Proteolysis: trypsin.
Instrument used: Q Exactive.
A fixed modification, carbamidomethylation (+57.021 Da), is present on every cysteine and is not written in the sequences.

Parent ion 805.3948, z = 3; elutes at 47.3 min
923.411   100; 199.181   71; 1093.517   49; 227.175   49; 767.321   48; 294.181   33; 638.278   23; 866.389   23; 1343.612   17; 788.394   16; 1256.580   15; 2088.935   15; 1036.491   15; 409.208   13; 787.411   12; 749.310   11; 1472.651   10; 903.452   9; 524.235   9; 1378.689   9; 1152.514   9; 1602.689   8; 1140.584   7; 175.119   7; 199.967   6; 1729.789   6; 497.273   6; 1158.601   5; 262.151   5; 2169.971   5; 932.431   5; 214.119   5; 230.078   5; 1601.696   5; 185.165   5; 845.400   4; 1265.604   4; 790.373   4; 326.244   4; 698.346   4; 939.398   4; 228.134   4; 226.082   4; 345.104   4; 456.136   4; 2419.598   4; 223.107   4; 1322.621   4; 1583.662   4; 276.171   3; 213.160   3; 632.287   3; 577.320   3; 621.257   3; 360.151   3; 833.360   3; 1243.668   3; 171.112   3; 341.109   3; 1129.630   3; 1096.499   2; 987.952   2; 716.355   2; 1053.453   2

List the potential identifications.
IIVNSGTKEESYGLGVENDDFK
Est. probability: 0.99

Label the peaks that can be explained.
294.18: y2
409.21: y3
524.24: y4
638.28: y5
767.32: y6
866.39: y7
923.41: y8
1036.49: y9
1093.52: y10
1256.58: y11
1343.61: y12
1472.65: y13
1601.70: y14
1729.79: y15
987.95: y18²⁺
2088.94: y19
227.18: b2
326.24: b3
1158.60: b11
1378.69: b13
276.17: y2-H2O
621.26: y5-NH3
749.31: y6-H2O
1140.58: b11-H2O
199.18: a2
171.11: internal-GL
185.17: internal-IV-CO
213.16: internal-IV
214.12: internal-VN
228.13: internal-GLG
230.08: internal-ND
345.10: internal-NDD
360.15: internal-NSGT
1602.69: y14 13C

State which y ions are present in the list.
y2, y3, y4, y5, y6, y7, y8, y9, y10, y11, y12, y13, y14, y15, y18 and y19.

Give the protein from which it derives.
Lipoprotein (FUT82_04445, A0AAE6IS33, Treponema phagedenis), residues 209 to 230; the same sequence is also encoded elsewhere (other genes: 1).